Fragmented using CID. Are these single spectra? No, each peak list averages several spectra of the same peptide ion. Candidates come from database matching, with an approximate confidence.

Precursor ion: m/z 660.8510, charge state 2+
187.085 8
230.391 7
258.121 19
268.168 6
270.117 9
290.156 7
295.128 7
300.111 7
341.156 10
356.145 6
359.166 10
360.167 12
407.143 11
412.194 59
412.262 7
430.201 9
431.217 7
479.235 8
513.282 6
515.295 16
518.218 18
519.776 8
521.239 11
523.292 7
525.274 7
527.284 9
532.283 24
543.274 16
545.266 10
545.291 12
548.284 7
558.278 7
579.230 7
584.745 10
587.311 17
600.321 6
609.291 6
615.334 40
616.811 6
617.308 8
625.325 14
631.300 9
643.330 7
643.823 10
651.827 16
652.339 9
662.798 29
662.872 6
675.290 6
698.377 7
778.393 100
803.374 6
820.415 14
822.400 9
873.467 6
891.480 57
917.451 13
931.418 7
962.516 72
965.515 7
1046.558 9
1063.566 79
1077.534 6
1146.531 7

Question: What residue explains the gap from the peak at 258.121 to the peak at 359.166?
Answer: gap=101.045; residue=threonine (T); residue mass=101.048

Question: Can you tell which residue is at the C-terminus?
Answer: Residue: lysine (K).

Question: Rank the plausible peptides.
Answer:
1) AWTALYNEKPK (firm)

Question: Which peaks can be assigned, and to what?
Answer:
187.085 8 n/a
230.391 7 n/a
258.121 19 b2+
268.168 6 n/a
270.117 9 n/a
290.156 7 n/a
295.128 7 n/a
300.111 7 n/a
341.156 10 b3-H2O+
356.145 6 n/a
359.166 10 b3+
360.167 12 n/a
407.143 11 n/a
412.194 59 b4-H2O+
412.262 7 n/a
430.201 9 b4+
431.217 7 n/a
479.235 8 n/a
513.282 6 n/a
515.295 16 a5+
518.218 18 n/a
519.776 8 n/a
521.239 11 n/a
523.292 7 y9-H2O++
525.274 7 b5-H2O+
527.284 9 n/a
532.283 24 y9++
543.274 16 b5+
545.266 10 n/a
545.291 12 n/a
548.284 7 n/a
558.278 7 n/a
579.230 7 n/a
584.745 10 n/a
587.311 17 n/a
600.321 6 n/a
609.291 6 n/a
615.334 40 y5+
616.811 6 y10-NH3++
617.308 8 y10-NH3++ isotope
625.325 14 y10++
631.300 9 n/a
643.330 7 n/a
643.823 10 n/a
651.827 16 parent-H2O++
652.339 9 parent-NH3++
662.798 29 n/a
662.872 6 n/a
675.290 6 n/a
698.377 7 n/a
778.393 100 y6+
803.374 6 b7-NH3+
820.415 14 n/a
822.400 9 n/a
873.467 6 y7-H2O+
891.480 57 y7+
917.451 13 n/a
931.418 7 b8-H2O+
962.516 72 y8+
965.515 7 n/a
1046.558 9 y9-NH3+
1063.566 79 y9+
1077.534 6 b9+
1146.531 7 n/a

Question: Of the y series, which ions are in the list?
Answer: y5, y6, y7, y8, y9 and y10.

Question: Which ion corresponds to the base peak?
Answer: For m/z 778.393, the assignment is y6+: the last 6 residues (YNEKPK), charge 1+.